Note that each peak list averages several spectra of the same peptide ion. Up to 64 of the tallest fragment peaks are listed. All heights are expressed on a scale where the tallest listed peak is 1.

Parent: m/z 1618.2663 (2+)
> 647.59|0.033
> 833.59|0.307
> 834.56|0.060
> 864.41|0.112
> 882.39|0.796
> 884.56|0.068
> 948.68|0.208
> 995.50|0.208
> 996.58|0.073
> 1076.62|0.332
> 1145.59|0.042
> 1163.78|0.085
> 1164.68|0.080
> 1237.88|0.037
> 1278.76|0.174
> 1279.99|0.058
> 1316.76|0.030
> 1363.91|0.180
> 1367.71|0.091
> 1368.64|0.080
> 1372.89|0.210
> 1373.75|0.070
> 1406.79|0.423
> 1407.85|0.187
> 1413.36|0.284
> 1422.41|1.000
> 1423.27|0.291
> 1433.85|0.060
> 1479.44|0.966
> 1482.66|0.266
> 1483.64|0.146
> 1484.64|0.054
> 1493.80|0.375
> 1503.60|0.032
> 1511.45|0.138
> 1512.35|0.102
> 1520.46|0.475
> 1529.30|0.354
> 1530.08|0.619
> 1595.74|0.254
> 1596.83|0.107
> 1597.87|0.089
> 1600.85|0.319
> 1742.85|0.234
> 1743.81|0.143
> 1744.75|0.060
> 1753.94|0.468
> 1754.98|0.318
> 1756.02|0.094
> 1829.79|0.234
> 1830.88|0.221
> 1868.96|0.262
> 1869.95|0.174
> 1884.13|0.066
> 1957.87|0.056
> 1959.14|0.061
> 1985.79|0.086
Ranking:
1. (itraq8)-VVSGSVDQSDQSFLDDEQIGEGFVLTC(cam)	0.99
Modified residues: an iTRAQ 8-plex tag on the N-terminus and carbamidomethylation on C27
Formula: C131[13C]7H215N34[15N]O52S
Share of listed intensity explained: 52%
Bond coverage: 13 of 26
Protein's organism: Arabidopsis thaliana
Peaks accounted for:
882.39: y8
995.50: y9
1367.71: y12
1482.66: y13
1595.74: y14
1742.85: y15
1829.79: y16
1957.87: y17
647.59: b4
833.59: b6
948.68: b7
1076.62: b8
1163.78: b9
1278.76: b10
1406.79: b11
1493.80: b12
1753.94: b14
1868.96: b15
864.41: y8-H2O
1145.59: b9-H2O
834.56: b6 M+1
996.58: y9 M+1
1368.64: y12 M+1
1407.85: b11 M+1
1483.64: y13 M+1
1596.83: y14 M+1
1743.81: y15 M+1
1754.98: b14 M+1
1830.88: y16 M+1
1869.95: b15 M+1

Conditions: Sample: Arabidopsis thaliana. Fragment ions were generated by CID. Low-resolution MS/MS; allow 0.5 m/z on fragment masses.